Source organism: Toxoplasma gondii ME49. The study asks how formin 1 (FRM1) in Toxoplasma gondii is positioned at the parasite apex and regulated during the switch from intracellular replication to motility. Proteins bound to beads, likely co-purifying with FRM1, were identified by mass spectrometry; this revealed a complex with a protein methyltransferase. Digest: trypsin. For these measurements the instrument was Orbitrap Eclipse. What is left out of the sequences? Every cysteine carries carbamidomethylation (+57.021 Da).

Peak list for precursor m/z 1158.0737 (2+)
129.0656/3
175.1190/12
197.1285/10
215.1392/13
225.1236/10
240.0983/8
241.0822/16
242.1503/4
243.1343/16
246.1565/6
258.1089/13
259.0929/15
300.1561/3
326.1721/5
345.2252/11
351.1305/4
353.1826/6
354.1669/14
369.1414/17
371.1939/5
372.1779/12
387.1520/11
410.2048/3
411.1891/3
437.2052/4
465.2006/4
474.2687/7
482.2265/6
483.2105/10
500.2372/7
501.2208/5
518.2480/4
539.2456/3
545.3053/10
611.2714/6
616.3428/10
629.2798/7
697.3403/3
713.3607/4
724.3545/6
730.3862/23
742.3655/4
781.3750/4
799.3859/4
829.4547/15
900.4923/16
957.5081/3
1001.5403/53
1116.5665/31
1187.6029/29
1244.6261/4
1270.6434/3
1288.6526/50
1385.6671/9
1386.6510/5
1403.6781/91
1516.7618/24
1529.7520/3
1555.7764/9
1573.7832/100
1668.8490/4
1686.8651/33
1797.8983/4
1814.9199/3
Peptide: ELEEQLGIDTADTAVNAAEVAR
Confidence: 0.99
Chemical formula: C96H159N27O39
Error: +1.7 ppm
Intensity explained: 93%
Backbone bonds with an ion: 20 of 21
Protein: TMEM205-like domain-containing protein (TGME49_209720, A0A125YSM4)
Organism: Toxoplasma gondii
Neutral mass: 2314.133 Da
Stretches of unproven order: E1-L2
Peaks accounted for: y16 = 1573.7832 | y14 = 1403.6781 | y10 = 1001.5403 | y13 = 1288.6526 | y17 = 1686.8651 | y11 = 1116.5665 | y12 = 1187.6029 | y15 = 1516.7618 | y7 = 730.3862 | int(EEQ-H2O) = 369.1414 | b2 = 243.1343 | int(EE-H2O) = 241.0822 | y9 = 900.4923 | int(EE) = 259.0929 | y8 = 829.4547 | b3-H2O = 354.1669 | a2 = 215.1392 | int(EQ) = 258.1089 | y1 = 175.1190 | b3 = 372.1779 | int(EEQ) = 387.1520 | y3 = 345.2252 | b2-H2O = 225.1236 | y6 = 616.3428 | y5 = 545.3053 | b4-H2O = 483.2105 | y16-H2O = 1555.7764 | y14-H2O = 1385.6671 | int(EQ-H2O) = 240.0983 | b5 = 629.2798 | y4 = 474.2687 | int(LEEQ) = 500.2372 | b6-H2O = 724.3545 | b5-H2O = 611.2714 | y2 = 246.1565 | int(EQL-H2O) = 353.1826 | int(EQL) = 371.1939 | y14-NH3 = 1386.6510 | b4 = 501.2208 | b6 = 742.3655 | y7-NH3 = 713.3607 | b7 = 799.3859 | b7-H2O = 781.3750 | int(QL) = 242.1503 | y17-H2O = 1668.8490 | y18-NH3 = 1797.8983 | y18 = 1814.9199 | y13-H2O = 1270.6434 | int(AEV) = 300.1561